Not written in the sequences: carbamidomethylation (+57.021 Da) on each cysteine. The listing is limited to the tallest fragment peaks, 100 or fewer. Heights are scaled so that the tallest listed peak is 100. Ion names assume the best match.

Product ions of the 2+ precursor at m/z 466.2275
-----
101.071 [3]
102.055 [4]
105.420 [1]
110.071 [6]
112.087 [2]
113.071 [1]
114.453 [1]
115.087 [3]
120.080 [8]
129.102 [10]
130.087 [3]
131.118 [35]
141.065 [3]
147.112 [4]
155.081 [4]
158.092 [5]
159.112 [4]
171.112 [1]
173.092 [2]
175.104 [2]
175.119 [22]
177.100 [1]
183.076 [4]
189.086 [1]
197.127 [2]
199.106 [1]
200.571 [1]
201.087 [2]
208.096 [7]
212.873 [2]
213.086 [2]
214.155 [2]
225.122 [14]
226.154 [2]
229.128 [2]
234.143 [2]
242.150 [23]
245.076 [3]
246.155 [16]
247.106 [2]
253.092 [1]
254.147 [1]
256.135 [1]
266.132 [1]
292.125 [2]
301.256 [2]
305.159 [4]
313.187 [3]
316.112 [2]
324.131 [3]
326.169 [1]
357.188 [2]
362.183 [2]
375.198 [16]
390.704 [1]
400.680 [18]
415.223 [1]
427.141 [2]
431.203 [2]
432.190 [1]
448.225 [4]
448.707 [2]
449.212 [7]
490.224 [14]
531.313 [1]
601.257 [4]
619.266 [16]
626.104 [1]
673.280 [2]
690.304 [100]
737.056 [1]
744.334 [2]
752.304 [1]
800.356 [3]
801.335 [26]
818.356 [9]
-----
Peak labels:
y1	175.119
y2	246.155
y3	375.198
y4	490.224
y5	619.266
y6	690.304
y7	818.356
b2	242.150
b3	313.187
y1-NH3	158.092
y2-NH3	229.128
y3-H2O	357.188
y5-H2O	601.257
y6-NH3	673.280
y7-H2O	800.356
y7-NH3	801.335
y7-H2O++	400.680
b2-NH3	225.122
a2	214.155
internal AE-CO	173.092
internal AE-H2O	183.076
internal AE	201.087
internal ED	245.076
internal AED	316.112
Q immonium	101.071
E immonium	102.055
R-NH3 immonium	112.087
What it could be:
1) LQAEDEAR (0.99)
Molecular formula: C37H62N12O16; Theoretical neutral mass: 930.4407 Da; Error: -0.2 ppm; Cleavages seen: 7 of 7; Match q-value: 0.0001; Precursor neutral mass: 930.440 Da; Residues the ladder does not order: none

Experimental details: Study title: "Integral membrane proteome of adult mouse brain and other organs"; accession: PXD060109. Sampled organism(s): Mus musculus. Sample conditions: genotype: wild type; material: bladder; extract: integral membrane fraction (carbonate-extracted); time: adult. Digestion protease: trypsin.